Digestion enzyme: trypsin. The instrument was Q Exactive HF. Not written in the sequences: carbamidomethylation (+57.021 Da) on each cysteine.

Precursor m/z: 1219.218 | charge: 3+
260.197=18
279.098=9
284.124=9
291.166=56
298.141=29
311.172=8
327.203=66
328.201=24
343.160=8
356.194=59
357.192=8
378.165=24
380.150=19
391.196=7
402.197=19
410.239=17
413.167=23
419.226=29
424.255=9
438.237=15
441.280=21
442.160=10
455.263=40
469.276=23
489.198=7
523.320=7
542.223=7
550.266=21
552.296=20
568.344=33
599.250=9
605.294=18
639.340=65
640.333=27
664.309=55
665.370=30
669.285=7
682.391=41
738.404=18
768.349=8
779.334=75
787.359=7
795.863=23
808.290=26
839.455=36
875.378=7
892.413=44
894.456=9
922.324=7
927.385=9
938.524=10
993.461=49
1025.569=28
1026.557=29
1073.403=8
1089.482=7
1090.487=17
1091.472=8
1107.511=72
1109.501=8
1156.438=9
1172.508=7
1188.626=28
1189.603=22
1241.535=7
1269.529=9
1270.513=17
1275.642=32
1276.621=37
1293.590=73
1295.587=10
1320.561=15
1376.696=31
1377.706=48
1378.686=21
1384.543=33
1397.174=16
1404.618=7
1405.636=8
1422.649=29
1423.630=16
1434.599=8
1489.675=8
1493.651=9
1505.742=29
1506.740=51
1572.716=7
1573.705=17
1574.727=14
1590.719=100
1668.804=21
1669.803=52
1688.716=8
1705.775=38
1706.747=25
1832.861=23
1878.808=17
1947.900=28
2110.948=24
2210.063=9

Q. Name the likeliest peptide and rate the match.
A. IGGQIVNPDVM[Oxidation]M[Oxidation]SDFSGGIDPAEWNTLDNMQSGK
Assignment confidence: almost certain

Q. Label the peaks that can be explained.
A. 1590.719 y14, 779.334 y7, 1293.590 y11, 1107.511 y10, 356.194 b4, 291.166 y3, 664.309 y6, 993.461 y9, 892.413 y8, 682.391 b7, 455.263 QIVN internal, 1705.775 y15, 568.344 b6, 665.370 b7-NH3, 419.226 y4, 298.141 PAE internal, 1422.649 y12, 1706.747 b16-NH3, 413.167 DPAE internal, 795.863 y14(2+), 469.276 b5, 550.266 y5, 441.280 a5, 402.197 y4-NH3, 1573.705 y14-NH3, 1090.487 y10-NH3, 1493.651 y13, 894.456 b9, 284.124 DPA internal, 424.255 IVNP internal, 1688.716 y15-NH3, 1489.675 b14, 343.160 LDN internal, 311.172 VNP internal, 787.359 y14-NH3(2+), 1089.482 y10-H2O, 1572.716 y14-H2O, 1404.618 y12-H2O, 875.378 y8-NH3
Likely interfering peptide: VQVYDYYETSYSVTVSYEIK (2+, m/z 1218.58): 260.197 y2, 327.203 b3, 605.294 b5, 738.404 y6, 839.455 y7, 938.524 y8, 1275.642 y11, 1376.696 y12, 1505.742 y13, 1668.804 y14